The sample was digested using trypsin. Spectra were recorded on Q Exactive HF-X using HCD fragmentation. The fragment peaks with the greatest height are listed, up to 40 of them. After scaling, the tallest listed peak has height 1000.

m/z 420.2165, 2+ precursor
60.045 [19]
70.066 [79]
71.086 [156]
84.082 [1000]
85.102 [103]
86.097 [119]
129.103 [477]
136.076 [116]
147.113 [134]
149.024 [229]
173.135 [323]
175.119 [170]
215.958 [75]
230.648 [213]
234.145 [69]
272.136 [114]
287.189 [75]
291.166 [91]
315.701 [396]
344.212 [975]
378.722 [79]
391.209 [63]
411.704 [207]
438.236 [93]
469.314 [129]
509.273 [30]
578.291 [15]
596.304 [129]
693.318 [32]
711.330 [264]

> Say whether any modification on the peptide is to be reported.
No modification to report.

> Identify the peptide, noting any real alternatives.
KDSAFGSK
P(correct): 0.99

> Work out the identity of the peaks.
60.045 = Imm-S, 84.082 = Imm-K-NH3, 129.103 = y_1-H2O, 147.113 = y_1, 234.145 = y_2, 291.166 = y_3, 411.704 = prec-NH3++, 438.236 = y_4, 509.273 = y_5, 578.291 = y_6-H2O, 596.304 = y_6, 693.318 = b_7, 711.330 = y_7

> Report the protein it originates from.
Nuclear receptor corepressor 1 (Ncor1, Q5RIM6), residues 146 to 153.

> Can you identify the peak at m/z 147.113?
m/z 147.113, ion y_1, the last residue (K), charge 1+.